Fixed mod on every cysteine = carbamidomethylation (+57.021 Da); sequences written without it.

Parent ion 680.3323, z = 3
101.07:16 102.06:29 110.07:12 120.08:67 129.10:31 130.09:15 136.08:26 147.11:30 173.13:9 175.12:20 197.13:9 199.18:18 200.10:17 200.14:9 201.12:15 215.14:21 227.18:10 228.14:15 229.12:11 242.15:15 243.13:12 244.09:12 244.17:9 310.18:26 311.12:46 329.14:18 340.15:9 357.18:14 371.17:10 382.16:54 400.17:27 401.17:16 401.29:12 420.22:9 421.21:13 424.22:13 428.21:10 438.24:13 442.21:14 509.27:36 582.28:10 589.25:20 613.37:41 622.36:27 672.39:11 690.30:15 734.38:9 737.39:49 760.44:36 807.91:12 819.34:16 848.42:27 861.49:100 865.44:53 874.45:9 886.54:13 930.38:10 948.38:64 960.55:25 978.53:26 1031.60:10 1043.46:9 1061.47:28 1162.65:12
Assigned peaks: Q immonium = 101.07, E immonium = 102.06, y1-H2O = 129.10, y1-NH3 = 130.09, Y immonium = 136.08, y1 = 147.11, y2 = 310.18, internal-LQD = 357.18, b3 = 371.17, y3-H2O = 420.22, y3-NH3 = 421.21, y7-H2O++ = 424.22, internal-QDLA = 428.21, y3 = 438.24, b4 = 442.21, y4 = 509.27, b5 = 589.25, y5 = 622.36, b6 = 690.30, y6 = 737.39, b7 = 819.34, y7-NH3 = 848.42, y7 = 865.44, b8-H2O = 930.38, b8 = 948.38, y8 = 978.53, b9-H2O = 1043.46, b9 = 1061.47
Candidates, best first:
  CPLAM[Oxidation]TEELLQDLAQYK	0.99
Mods: oxidation on M5
Theoretical neutral mass: 2037.9751 Da
Precursor error: -0.0 ppm
Explained intensity: 46%
Backbone bonds with an ion: 14 of 16
Organism: Homo sapiens
Precursor neutral mass: 2037.975 Da
Stretches of unproven order: C1-L3

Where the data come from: Derived from Homo sapiens. The sample was digested using trypsin. Peptides were fragmented with HCD.